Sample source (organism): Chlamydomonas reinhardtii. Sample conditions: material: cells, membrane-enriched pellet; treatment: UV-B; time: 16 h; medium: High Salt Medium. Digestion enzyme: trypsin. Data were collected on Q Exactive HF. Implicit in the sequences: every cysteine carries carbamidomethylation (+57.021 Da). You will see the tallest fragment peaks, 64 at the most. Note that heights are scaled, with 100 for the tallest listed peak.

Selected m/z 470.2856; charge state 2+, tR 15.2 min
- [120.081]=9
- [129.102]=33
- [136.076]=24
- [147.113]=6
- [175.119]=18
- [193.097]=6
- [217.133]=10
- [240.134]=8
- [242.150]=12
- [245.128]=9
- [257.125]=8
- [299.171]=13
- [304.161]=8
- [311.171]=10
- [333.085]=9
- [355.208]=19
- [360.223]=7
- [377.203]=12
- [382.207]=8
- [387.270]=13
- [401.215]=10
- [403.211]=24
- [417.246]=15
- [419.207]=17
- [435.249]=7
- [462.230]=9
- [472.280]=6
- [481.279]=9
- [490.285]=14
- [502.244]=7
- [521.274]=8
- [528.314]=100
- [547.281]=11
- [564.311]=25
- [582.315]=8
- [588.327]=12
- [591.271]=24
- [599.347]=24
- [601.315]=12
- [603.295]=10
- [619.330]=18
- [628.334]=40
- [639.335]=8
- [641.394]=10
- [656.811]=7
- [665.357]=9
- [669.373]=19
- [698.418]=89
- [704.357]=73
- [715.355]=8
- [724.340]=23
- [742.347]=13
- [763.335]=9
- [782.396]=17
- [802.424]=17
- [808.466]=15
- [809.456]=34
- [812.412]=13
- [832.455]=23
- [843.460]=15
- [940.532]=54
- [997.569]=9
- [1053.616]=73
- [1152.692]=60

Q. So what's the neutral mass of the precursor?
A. Computed: 938.557 Da. Method: (m/z − 1.00728) × 2.

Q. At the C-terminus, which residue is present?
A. It is lysine (K).

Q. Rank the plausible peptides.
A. LQGLPAAAAK, confident

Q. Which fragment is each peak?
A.
129.102  y1-H2O
147.113  y1
240.134  int. PAA
242.150  b2
299.171  b3
311.171  int. PAAA
360.223  y4
382.207  int. PAAAA
528.314  y6
641.394  y7
698.418  y8
809.456  y9-NH3